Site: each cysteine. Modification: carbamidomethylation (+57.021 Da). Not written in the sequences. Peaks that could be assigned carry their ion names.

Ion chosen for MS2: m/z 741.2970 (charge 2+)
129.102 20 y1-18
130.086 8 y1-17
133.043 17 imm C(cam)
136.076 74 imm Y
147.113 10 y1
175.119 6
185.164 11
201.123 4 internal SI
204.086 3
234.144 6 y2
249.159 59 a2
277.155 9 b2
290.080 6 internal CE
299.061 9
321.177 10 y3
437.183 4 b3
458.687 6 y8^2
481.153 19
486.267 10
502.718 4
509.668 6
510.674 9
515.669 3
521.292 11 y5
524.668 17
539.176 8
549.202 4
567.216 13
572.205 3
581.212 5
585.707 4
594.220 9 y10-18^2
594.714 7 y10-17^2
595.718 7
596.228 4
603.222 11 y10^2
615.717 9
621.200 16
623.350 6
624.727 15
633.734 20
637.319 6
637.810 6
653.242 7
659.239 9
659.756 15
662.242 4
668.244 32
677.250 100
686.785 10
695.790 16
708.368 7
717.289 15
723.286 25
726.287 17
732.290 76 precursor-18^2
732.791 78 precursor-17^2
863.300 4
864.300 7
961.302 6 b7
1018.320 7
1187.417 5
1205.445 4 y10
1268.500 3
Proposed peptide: YICENQDSISSK with a calcium ion in place of two protons (+37.947 Da) (unlocalised)
Confidence: leaning
Observed mass: 1480.579 Da

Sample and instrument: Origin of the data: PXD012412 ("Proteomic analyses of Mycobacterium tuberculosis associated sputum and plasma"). Species in the dataset: Mycobacterium tuberculosis and Homo sapiens. Sample conditions: extract: FASP tryptic digest. Digested with trypsin. The measurements used Q Exactive as the mass spectrometer and HCD for fragmentation.